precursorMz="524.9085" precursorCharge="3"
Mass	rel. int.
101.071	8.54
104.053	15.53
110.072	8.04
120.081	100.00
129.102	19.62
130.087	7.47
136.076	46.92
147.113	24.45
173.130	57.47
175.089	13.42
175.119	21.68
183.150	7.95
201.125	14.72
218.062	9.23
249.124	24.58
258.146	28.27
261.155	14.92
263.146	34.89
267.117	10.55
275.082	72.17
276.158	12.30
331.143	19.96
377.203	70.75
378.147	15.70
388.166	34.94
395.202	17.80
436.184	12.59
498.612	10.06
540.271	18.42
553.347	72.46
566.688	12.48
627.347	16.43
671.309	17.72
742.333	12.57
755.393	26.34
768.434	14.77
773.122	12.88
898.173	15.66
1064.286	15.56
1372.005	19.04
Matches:
- NC(cam)IQDLSAMYTEK, almost certain
Mods: carbamidomethylation on C2
Formula: C65H105N17O24S2
Monoisotopic mass: 1571.6960 Da
Mass error: +4.9 ppm
Share of listed intensity explained: 38%
Backbone bonds with an ion: 7 of 12
Protein match: Molybdate ABC transporter, periplasmic molybdate-binding protein (HMPREF9195_00632, A0AA87TFT7)
Location: 45-57
Measured neutral mass: 1571.704 Da
Residues whose order the peaks leave open: N1-C2, Q4-A8
Assignments:
101.07,imm(Q)
104.05,imm(M)
129.10,y1-18
130.09,y1-17
136.08,imm(Y)
147.11,y1
258.15,y2-18
275.08,b2
276.16,y2
377.20,y3
388.17,b3
540.27,y4
671.31,y5

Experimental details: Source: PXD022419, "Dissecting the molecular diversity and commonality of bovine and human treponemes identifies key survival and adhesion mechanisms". Conditions of this sample: material: cell pellet. Protease used: trypsin. The data come from Q Exactive.